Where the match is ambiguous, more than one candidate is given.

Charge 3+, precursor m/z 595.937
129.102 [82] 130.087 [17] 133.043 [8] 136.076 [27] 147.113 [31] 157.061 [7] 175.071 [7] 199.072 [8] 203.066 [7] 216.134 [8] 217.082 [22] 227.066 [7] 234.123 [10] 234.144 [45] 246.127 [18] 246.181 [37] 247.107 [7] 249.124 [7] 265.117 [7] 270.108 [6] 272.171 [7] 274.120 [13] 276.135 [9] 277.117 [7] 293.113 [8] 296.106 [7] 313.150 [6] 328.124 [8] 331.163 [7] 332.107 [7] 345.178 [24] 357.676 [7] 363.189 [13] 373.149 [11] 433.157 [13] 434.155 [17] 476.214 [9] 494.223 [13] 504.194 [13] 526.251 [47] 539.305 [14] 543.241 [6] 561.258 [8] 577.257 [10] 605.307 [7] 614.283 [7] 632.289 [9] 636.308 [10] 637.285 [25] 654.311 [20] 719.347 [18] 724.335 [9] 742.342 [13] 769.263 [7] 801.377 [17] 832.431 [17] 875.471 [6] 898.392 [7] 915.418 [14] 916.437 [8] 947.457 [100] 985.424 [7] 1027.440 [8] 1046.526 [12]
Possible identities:
  SDKYTFENFQYESK 0.99
Backbone bonds with an ion: 11 of 13; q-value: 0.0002; Residues whose order the peaks leave open: S1-D2, T5-F6
Peak identities: 147.113: y(1); 234.144: y(2); 363.189: y(3); 526.251: y(4); 654.311: y(5); 801.377: y(6); 915.418: y(7); 203.066: b(2); 331.163: b(3); 494.223: b(4); 742.342: b(6); 985.424: b(8); 129.102: y(1)-H2O; 130.087: y(1)-NH3; 216.134: y(2)-H2O; 345.178: y(3)-H2O; 636.308: y(5)-H2O; 637.285: y(5)-NH3; 898.392: y(7)-NH3; 1027.440: y(8)-NH3; 313.150: b(3)-H2O; 476.214: b(4)-H2O; 577.257: b(5)-H2O; 724.335: b(6)-H2O; 175.071: a(2); 199.072: internal ES-H2O; 217.082: internal ES; 247.107: internal YT-H2O; 249.124: internal TF; 265.117: internal YT; 276.135: internal FQ; 277.117: internal FE; 293.113: internal YE; 136.076: immonium Y

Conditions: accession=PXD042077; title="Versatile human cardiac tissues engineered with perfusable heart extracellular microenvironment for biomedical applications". This one is from Sus scrofa domesticus. The sample: material: decellularized heart extracellular matrix hydrogel. The proteins were cleaved with trypsin. MS instrument: Q Exactive HF | fragmentation: HCD.